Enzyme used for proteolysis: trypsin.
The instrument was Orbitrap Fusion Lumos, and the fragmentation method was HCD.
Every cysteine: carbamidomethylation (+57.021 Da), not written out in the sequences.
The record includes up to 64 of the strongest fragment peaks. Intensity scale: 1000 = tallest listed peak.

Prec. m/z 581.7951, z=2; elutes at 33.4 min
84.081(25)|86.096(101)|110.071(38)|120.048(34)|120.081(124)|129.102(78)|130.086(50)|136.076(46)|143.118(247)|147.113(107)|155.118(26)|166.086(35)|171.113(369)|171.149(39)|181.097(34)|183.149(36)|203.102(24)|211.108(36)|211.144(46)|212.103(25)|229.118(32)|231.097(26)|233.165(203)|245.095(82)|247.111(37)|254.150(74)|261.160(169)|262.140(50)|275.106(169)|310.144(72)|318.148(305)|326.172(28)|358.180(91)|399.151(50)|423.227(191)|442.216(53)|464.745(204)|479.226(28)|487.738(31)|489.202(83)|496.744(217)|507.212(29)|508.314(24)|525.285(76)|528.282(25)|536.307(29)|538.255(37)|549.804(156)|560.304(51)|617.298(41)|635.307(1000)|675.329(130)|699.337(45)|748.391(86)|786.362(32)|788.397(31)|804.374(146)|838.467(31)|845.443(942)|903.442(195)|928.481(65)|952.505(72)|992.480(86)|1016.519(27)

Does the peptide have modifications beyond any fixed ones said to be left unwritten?
Yes, the peptide bears oxidation on M3 and dioxidation on M9.

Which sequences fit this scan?
- AVM[Oxidation]PLPDLM[Dioxidation]K (90%)

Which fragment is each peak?
immonium K-NH3 at 84.081; immonium L/I at 86.096; y1-H2O at 129.102; y1-NH3 at 130.086; a2 at 143.118; y1 at 147.113; b2 at 171.113; internal PL-CO at 183.149; internal PL at 211.144; internal DL at 229.118; internal M[Oxidation]P at 245.095; internal VM[Oxidation] at 247.111; b3-CH4SO at 254.150; y2 at 310.144; b3 at 318.148; internal LPD at 326.172; internal M[Oxidation]PL at 358.180; y3 at 423.227; y8-CH4SO^2+ at 464.745; y8-H2O^2+ at 487.738; internal PDLM[Dioxidation] at 489.202; y8^2+ at 496.744; b5 at 528.282; internal PLPDL at 536.307; y4 at 538.255; y5-H2O at 617.298; y5 at 635.307; internal PLPDLM[Dioxidation] at 699.337; y6 at 748.391; y7 at 845.443; y8-CH4SO at 928.481; y8 at 992.480

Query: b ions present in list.
b2, b3 and b5.

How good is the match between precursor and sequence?
The error is -1.5 ppm relative to the theoretical m/z of 581.7960.

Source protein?
Ribosomal RNA small subunit methyltransferase G (rsmG, A0A2G8I8A8), residues 137 to 146.

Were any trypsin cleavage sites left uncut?
No missed cleavages.